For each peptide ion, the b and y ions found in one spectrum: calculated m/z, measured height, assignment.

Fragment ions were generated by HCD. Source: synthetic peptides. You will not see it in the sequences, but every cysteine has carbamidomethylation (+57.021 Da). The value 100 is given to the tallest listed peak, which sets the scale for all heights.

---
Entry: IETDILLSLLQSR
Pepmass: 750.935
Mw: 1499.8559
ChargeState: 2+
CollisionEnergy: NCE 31
ms2:
- mass: 1387.779
  intensity: 7
  annotation: "y12"
- mass: 1258.737
  intensity: 42
  annotation: "y11"
- mass: 1157.689
  intensity: 17
  annotation: "y10"
- mass: 1042.662
  intensity: 22
  annotation: "y9"
- mass: 929.578
  intensity: 100
  annotation: "y8"
- mass: 816.494
  intensity: 85
  annotation: "y7"
- mass: 703.410
  intensity: 87
  annotation: "y6"
- mass: 685.377
  intensity: 20
  annotation: "b6"
- mass: 616.378
  intensity: 26
  annotation: "y5"
- mass: 572.293
  intensity: 33
  annotation: "b5"
- mass: 503.294
  intensity: 27
  annotation: "y4"
- mass: 459.209
  intensity: 42
  annotation: "b4"
- mass: 390.210
  intensity: 17
  annotation: "y3"
- mass: 344.182
  intensity: 7
  annotation: "b3"
- mass: 262.151
  intensity: 11
  annotation: "y2"
- mass: 243.134
  intensity: 42
  annotation: "b2"
- mass: 175.119
  intensity: 5
  annotation: "y1"

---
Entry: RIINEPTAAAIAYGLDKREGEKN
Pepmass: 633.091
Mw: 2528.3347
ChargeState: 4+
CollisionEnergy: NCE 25
ms2:
- mass: 1037.574
  intensity: 22
  annotation: "b10"
- mass: 952.497
  intensity: 20
  annotation: "y18++"
- mass: 903.971
  intensity: 22
  annotation: "y17++"
- mass: 895.500
  intensity: 24
  annotation: "b8"
- mass: 853.447
  intensity: 44
  annotation: "y16++"
- mass: 824.462
  intensity: 16
  annotation: "b7"
- mass: 817.928
  intensity: 54
  annotation: "y15++"
- mass: 782.410
  intensity: 75
  annotation: "y14++"
- mass: 746.891
  intensity: 65
  annotation: "y13++"
- mass: 732.363
  intensity: 13
  annotation: "y6"
- mass: 690.349
  intensity: 95
  annotation: "y12++"
- mass: 654.831
  intensity: 68
  annotation: "y11++"
- mass: 635.334
  intensity: 40
  annotation: "y18+++"
- mass: 626.362
  intensity: 100
  annotation: "b5"
- mass: 575.833
  intensity: 8
  annotation: "b11++"
- mass: 573.299
  intensity: 17
  annotation: "y10++"
- mass: 519.291
  intensity: 28
  annotation: "b10++"
- mass: 498.263
  intensity: 9
  annotation: "y13+++"
- mass: 497.319
  intensity: 23
  annotation: "b4"
- mass: 483.772
  intensity: 32
  annotation: "b9++"
- mass: 448.253
  intensity: 16
  annotation: "b8++"
- mass: 430.733
  intensity: 26
  annotation: "y7++"
- mass: 412.735
  intensity: 10
  annotation: "b7++"
- mass: 383.277
  intensity: 13
  annotation: "b3"
- mass: 133.061
  intensity: 69
  annotation: "y1"

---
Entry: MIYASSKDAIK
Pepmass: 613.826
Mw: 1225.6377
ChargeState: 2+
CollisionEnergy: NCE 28
ms2:
- mass: 1095.604
  intensity: 6
  annotation: "y10"
- mass: 1080.539
  intensity: 5
  annotation: "b10"
- mass: 982.520
  intensity: 100
  annotation: "y9"
- mass: 967.455
  intensity: 7
  annotation: "b9"
- mass: 896.418
  intensity: 5
  annotation: "b8"
- mass: 819.457
  intensity: 43
  annotation: "y8"
- mass: 781.391
  intensity: 1
  annotation: "b7"
- mass: 748.420
  intensity: 36
  annotation: "y7"
- mass: 661.388
  intensity: 10
  annotation: "y6"
- mass: 653.296
  intensity: 1
  annotation: "b6"
- mass: 574.356
  intensity: 3
  annotation: "y5"
- mass: 566.264
  intensity: 1
  annotation: "b5"
- mass: 548.306
  intensity: 15
  annotation: "y10++"
- mass: 491.764
  intensity: 63
  annotation: "y9++"
- mass: 484.231
  intensity: 1
  annotation: "b9++"
- mass: 479.232
  intensity: 4
  annotation: "b4"
- mass: 446.261
  intensity: 5
  annotation: "y4"
- mass: 410.232
  intensity: 6
  annotation: "y8++"
- mass: 408.195
  intensity: 15
  annotation: "b3"
- mass: 374.714
  intensity: 3
  annotation: "y7++"
- mass: 331.234
  intensity: 7
  annotation: "y3"
- mass: 331.198
  intensity: 1
  annotation: "y6++"
- mass: 260.197
  intensity: 2
  annotation: "y2"
- mass: 245.132
  intensity: 44
  annotation: "b2"
- mass: 147.113
  intensity: 13
  annotation: "y1"